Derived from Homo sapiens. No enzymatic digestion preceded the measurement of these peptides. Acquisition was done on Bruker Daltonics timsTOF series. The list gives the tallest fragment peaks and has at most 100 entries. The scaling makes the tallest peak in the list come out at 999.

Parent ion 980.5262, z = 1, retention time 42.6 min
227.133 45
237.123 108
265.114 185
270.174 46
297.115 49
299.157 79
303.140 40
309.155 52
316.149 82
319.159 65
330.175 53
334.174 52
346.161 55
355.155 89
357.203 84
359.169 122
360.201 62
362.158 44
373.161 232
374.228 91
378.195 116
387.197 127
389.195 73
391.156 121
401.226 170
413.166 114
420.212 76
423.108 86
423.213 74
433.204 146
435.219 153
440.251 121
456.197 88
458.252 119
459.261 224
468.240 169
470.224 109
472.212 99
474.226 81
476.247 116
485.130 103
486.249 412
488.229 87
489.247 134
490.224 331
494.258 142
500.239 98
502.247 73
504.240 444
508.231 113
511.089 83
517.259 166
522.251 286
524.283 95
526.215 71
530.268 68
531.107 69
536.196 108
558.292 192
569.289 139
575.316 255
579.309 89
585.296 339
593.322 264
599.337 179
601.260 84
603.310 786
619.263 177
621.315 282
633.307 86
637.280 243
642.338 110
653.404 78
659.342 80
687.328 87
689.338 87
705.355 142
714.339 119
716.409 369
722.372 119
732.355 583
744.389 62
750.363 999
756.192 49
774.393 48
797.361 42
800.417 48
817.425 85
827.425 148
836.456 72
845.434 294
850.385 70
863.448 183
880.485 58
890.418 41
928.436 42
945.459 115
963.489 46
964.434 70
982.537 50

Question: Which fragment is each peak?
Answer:
* 360.20 = y3
* 716.41 = y7
* 265.11 = b2
* 378.20 = b3
* 435.22 = b4
* 522.25 = b5
* 621.32 = b6
* 750.36 = b7
* 863.45 = b8
* 504.24 = b5-H2O
* 603.31 = b6-H2O
* 732.36 = b7-H2O
* 845.43 = b8-H2O
* 237.12 = a2
* 494.26 = a5
* 593.32 = a6
* 722.37 = a7
* 963.49 = precursor-NH3
* 316.15 = internal-SVE
* 334.17 = internal-YIG
* 357.20 = internal-IGSV
* 373.16 = internal-GSVE

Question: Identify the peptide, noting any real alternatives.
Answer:
1. TYIGSVELV, 99%

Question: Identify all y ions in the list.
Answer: y3 and y7.